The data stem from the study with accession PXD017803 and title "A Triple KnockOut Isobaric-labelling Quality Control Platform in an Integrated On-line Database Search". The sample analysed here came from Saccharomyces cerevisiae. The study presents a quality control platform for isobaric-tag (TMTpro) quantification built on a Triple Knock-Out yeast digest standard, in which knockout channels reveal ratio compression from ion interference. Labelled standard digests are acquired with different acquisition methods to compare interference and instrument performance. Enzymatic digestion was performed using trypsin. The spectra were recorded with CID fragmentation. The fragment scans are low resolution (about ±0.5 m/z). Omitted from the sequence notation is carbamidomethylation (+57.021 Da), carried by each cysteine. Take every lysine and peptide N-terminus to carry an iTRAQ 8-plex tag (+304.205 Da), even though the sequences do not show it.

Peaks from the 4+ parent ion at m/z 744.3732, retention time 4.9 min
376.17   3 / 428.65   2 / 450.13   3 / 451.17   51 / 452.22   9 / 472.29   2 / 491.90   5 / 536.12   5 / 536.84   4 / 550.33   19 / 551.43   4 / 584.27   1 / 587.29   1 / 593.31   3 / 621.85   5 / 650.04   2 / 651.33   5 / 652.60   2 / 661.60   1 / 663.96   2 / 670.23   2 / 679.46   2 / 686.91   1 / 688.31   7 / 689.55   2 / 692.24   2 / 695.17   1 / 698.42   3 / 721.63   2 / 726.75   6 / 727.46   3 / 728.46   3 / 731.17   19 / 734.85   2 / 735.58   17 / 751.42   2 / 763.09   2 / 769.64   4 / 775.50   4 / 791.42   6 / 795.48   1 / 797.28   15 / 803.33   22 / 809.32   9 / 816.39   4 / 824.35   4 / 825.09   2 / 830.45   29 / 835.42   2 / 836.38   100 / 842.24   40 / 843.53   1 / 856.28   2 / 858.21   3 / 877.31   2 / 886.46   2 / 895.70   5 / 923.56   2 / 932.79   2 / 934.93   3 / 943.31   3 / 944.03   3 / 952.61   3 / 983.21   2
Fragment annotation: 376.17 is b1, 451.17 is y1, 452.22 is y1 isotope, 550.33 is y2, 551.43 is y2 isotope, 651.33 is y3, 688.31 is b4, 751.42 is b14++, 809.32 is y13++, 856.28 is b6, 952.61 is y16++
Matches:
1. APNTPASGANGDGSM[Oxidation]SQTQSGSTVK - firm, 99%
Chemical formula: C106[13C]14H200N36[15N]2O47S | Monoisotopic mass: 2973.4559 Da | Intensity explained: 24% | Backbone bonds with an ion: 9 of 24 | Protein's organism: Achromobacter lyticus | Measured neutral mass: 2973.464 Da